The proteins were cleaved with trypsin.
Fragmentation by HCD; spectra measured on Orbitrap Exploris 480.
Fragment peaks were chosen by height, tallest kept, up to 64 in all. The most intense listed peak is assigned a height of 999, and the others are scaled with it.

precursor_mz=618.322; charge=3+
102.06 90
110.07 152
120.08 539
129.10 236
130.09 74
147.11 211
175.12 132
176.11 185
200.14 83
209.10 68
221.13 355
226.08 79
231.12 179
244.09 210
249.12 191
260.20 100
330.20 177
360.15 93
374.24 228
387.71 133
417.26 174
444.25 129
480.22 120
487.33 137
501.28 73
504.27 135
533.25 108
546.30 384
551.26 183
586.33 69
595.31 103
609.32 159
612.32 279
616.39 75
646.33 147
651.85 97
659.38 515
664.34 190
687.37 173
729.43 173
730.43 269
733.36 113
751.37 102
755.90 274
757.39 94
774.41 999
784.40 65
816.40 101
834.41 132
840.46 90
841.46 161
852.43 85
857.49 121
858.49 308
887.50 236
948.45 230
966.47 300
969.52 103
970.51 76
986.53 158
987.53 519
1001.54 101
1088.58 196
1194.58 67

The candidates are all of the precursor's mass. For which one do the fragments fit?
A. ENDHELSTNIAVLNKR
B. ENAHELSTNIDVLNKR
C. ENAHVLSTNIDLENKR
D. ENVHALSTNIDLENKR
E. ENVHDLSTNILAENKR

Option D.

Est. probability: 99%
Assignments:
y(1)	175.12
y(3)	417.26
y(4)	546.30
y(5)	659.38
y(5)²⁺	330.20
y(6)	774.41
y(6)²⁺	387.71
y(7)	887.50
y(7)²⁺	444.25
y(8)	1001.54
y(8)²⁺	501.28
y(10)²⁺	595.31
y(11)²⁺	651.85
y(12)²⁺	687.37
y(13)²⁺	755.90
y(13)³⁺	504.27
b(2)	244.09
b(4)	480.22
b(5)	551.26
b(6)	664.34
b(7)	751.37
b(8)	852.43
b(9)	966.47
b(11)	1194.58
y(6)-NH3	757.39
b(2)-H2O	226.08
b(5)-H2O	533.25
b(6)-H2O	646.33
b(7)-H2O	733.36
b(8)-H2O	834.41
b(9)-H2O	948.45
a(1)	102.06
parent-H2O³⁺	612.32
internal HA	209.10
H immonium	110.07